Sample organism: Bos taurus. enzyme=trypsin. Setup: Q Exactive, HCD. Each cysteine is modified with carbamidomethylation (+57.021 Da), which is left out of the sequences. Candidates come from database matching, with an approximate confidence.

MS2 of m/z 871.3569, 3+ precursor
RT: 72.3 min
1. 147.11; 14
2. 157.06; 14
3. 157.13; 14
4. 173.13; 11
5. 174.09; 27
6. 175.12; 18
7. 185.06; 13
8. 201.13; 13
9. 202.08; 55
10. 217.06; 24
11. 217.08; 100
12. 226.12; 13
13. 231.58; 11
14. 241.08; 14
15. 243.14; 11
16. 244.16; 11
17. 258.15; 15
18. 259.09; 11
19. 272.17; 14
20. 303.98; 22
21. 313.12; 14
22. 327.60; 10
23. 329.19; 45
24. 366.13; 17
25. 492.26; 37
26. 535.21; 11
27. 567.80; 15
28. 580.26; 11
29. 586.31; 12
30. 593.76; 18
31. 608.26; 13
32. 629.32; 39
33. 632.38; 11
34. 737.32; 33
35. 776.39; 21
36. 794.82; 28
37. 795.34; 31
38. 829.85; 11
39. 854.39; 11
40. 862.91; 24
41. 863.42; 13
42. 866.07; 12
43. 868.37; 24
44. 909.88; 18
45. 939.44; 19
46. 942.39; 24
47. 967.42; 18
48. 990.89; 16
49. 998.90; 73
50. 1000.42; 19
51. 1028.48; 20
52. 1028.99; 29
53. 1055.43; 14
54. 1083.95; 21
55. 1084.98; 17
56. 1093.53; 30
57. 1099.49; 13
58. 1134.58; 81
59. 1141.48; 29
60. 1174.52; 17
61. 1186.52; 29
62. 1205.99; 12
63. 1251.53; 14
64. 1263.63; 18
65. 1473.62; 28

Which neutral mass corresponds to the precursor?
Take the m/z, subtract 1.00728, multiply what remains by 3, and you get 2611.049 Da.

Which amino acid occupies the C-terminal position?
R, arginine.

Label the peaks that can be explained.
174.09 → a2
175.12 → y1
185.06 → b2-NH3
202.08 → b2
217.08 → internal SE
272.17 → y2
313.12 → b3-H2O
329.19 → y3
492.26 → y4
593.76 → y9++
629.32 → y5
737.32 → y12++
776.39 → y6
794.82 → y13++
868.37 → y14++
939.44 → y7
998.90 → y16++
1055.43 → y17++
1083.95 → y18++
1099.49 → y8
1141.48 → y19++
1186.52 → y9
1205.99 → y20++
1473.62 → y12

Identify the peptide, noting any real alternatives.
NSEDGLNM[Oxidation]FDGTESCYFHYGPR (near certain)

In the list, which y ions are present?
y1, y2, y3, y4, y5, y6, y7, y8, y9, y12, y13, y14, y16, y17, y18, y19 and y20.

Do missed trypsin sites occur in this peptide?
There are none.

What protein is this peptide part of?
1,4-alpha-glucan-branching enzyme (GBE1, A0A3Q1MPG8), residues 298 to 319 (shared; other genes: 1).

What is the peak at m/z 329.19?
Peak at m/z 329.19, assigned y3: the last 3 residues (GPR), charge 1+.